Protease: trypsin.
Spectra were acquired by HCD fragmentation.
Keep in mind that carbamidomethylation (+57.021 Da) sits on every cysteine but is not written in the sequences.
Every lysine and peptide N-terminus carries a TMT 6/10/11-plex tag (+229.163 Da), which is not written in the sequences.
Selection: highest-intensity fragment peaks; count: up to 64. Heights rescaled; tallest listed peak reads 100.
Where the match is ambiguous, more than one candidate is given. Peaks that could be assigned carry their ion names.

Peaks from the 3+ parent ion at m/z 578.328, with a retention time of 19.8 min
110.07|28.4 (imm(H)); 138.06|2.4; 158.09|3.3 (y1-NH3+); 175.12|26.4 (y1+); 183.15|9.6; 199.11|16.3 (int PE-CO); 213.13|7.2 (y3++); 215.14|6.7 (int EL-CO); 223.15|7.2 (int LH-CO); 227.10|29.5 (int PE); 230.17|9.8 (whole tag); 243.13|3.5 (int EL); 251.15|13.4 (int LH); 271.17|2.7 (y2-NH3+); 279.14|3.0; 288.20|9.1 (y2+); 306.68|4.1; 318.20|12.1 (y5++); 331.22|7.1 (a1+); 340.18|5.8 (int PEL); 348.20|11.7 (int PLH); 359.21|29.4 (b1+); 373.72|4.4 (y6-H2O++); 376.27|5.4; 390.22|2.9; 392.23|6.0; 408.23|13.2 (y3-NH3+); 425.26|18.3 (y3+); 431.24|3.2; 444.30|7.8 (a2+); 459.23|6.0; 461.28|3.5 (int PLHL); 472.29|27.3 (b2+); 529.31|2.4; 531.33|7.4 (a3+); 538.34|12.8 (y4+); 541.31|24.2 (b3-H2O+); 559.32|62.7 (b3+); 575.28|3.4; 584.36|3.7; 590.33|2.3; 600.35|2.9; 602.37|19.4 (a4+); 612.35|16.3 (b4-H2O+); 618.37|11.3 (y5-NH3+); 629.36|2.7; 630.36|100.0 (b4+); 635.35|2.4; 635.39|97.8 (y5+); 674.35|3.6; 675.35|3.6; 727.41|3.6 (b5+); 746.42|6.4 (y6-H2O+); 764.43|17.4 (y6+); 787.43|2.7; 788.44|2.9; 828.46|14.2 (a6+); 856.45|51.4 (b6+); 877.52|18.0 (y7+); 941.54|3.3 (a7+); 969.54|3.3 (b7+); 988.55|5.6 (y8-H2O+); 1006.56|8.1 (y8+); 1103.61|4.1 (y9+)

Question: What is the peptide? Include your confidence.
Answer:
* EISAPELEPLHLR, 0.99

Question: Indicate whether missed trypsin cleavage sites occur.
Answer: Zero.

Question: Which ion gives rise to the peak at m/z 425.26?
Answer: m/z 425.26, ion y3+, the last 3 residues (HLR), charge 1+.